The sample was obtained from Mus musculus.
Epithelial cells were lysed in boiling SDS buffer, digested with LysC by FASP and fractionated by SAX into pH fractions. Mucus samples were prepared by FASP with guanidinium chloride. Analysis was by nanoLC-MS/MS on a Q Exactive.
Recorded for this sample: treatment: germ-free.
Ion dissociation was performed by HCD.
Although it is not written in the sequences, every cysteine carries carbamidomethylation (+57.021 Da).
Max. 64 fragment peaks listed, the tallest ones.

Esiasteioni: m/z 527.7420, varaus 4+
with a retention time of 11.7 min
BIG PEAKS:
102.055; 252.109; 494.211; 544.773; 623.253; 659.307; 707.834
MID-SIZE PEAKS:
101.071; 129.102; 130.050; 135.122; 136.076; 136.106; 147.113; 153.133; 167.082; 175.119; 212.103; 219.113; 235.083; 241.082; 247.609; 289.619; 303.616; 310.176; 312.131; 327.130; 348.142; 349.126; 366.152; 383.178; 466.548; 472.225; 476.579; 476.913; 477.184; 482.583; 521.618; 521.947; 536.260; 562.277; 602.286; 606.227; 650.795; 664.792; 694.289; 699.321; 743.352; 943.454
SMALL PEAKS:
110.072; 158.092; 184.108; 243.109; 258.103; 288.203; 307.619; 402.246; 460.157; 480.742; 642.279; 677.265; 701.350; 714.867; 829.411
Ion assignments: 175.119: y1 +R | 288.203: y2 +L | 402.246: y3 +N | 562.277: y4 +C | 480.742: y7^2 +NQR | 544.773: y8^2 +Q | 602.286: y9^2 +D | 659.307: y10^2 +N | 707.834: y11^2 +P | 472.225: y11^3 | 743.352: y12^2 +A | 252.109: b2 +NH | 366.152: b3 +N | 494.211: b4 +Q | 247.609: b4^2 | 623.253: b5 +E | 312.131: b5^2 | 694.289: b6 +A | 158.092: y1-NH3 | 701.350: y5-NH3 | 829.411: y6-NH3 | 943.454: y7-NH3 | 536.260: y8-NH3^2 | 650.795: y10-NH3^2 | 699.321: y11-NH3^2 | 235.083: b2-NH3 | 348.142: b3-H2O | 349.126: b3-NH3 | 477.184: b4-NH3 | 606.227: b5-NH3 | 303.616: b5-NH3^2 | 677.265: b6-NH3 | 184.108: int. PN-CO | 212.103: int. PN | 243.109: int. NQ | 327.130: int. PND | 101.071: Imm-Q | 102.055: Imm-E | 110.072: Imm-H
Peptide candidates:
1. NHNQEAPNDQNQRCNLR (99%)
Mods: only the fixed ones | Elemental formula: C81H130N34O31S | Theoretical neutral mass: 2106.9362 Da | Share of listed intensity explained: 76% | Bond coverage: 13 of 16 | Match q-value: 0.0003